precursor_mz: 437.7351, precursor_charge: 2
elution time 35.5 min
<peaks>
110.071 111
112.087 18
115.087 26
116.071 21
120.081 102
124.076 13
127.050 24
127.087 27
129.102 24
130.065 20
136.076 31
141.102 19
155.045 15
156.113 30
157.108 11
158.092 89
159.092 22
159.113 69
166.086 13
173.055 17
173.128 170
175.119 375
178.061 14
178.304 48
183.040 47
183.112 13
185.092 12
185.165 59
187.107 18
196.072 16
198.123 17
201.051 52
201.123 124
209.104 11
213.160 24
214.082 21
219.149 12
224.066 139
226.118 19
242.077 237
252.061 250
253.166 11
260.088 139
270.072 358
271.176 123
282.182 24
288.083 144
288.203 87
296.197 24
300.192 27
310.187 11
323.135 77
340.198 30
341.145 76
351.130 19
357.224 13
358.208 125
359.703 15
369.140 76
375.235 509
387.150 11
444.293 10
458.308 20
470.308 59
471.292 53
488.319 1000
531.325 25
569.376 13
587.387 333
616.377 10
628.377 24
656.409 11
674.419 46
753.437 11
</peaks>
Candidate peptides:
1. [Formyl]-DGSVISIR | fairly confident
Modified residues: formylation on the N-terminus | Calculated monoisotopic mass: 873.4556 Da | Precursor mass error: +0.1 ppm | Cleavages seen: 6 of 7 | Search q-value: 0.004 | Observed mass: 873.456 Da
What each peak is: 175.119 -> y1; 288.203 -> y2; 375.235 -> y3; 488.319 -> y4; 587.387 -> y5; 674.419 -> y6; 201.051 -> b2; 288.083 -> b3; 387.150 -> b4; 157.108 -> y1-H2O; 158.092 -> y1-NH3; 271.176 -> y2-NH3; 357.224 -> y3-H2O; 358.208 -> y3-NH3; 470.308 -> y4-H2O; 471.292 -> y4-NH3; 569.376 -> y5-H2O; 656.409 -> y6-H2O; 183.040 -> b2-H2O; 270.072 -> b3-H2O; 369.140 -> b4-H2O; 173.055 -> a2; 260.088 -> a3; 159.113 -> internal-SV-CO; 173.128 -> internal-IS-CO; 183.112 -> internal-IS-H2O; 185.165 -> internal-VI-CO; 187.107 -> internal-SV; 201.123 -> internal-IS; 213.160 -> internal-VI; 282.182 -> internal-SVI-H2O; 300.192 -> internal-SVI; 112.087 -> immonium R-NH3

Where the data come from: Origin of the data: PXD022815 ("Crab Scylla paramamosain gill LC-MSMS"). The sample derives from Scylla paramamosain. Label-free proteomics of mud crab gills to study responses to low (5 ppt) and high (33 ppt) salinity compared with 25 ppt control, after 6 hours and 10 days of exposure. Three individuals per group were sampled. Digestion enzyme: trypsin. The spectra come from Orbitrap Fusion Lumos, and fragmentation was by HCD.